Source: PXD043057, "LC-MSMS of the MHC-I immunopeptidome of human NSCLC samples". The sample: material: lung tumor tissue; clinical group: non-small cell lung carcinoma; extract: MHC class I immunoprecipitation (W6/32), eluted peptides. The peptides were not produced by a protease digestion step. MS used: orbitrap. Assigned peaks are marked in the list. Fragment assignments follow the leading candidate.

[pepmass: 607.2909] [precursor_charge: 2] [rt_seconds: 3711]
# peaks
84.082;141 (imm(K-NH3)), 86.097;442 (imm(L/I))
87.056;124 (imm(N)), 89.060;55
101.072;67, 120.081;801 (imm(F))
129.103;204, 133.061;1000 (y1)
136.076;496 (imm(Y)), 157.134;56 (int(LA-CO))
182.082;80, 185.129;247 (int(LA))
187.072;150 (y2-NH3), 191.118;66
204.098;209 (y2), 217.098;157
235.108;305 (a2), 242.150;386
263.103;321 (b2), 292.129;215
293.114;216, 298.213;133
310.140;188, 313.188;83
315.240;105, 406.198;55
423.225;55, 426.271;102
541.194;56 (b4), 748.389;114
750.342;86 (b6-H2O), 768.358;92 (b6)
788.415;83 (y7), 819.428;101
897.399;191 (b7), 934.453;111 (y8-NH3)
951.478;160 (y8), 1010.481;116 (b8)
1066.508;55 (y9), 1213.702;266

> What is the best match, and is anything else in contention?
FDYDKVELAN, 99%